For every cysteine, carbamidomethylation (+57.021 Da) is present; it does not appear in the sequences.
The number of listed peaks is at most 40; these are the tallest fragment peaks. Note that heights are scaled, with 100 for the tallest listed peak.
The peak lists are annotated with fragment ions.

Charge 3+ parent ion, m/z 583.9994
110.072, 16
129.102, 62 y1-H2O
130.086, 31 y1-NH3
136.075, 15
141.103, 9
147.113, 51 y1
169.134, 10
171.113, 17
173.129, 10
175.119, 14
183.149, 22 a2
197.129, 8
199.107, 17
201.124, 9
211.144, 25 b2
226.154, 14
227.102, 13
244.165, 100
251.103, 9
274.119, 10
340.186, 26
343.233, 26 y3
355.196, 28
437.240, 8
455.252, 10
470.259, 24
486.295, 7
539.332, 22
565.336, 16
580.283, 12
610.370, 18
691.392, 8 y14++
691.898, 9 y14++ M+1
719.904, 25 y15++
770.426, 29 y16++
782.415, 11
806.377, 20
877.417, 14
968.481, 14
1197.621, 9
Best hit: IPTGPAATSRPVSTAPVK
How sure: fairly confident
Close rivals: none found
Modifications: none; Precursor error: -1.2 ppm; Protein: GYF domain-containing protein (NCU09657, Q7S266); Organism: Neurospora crassa; Observed mass: 1748.976 Da

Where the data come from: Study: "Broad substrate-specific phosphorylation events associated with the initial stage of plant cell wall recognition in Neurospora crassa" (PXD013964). Sample origin: Neurospora crassa. Experimental condition: strain: FGSC 2489; genotype: wild type; medium: Vogel's salts, pre-grown on 2% sucrose; treatment: glucomannodextrins; dose: 2 mM; time: 2 minute. Digestion protease: trypsin. The measurements were made on Q Exactive.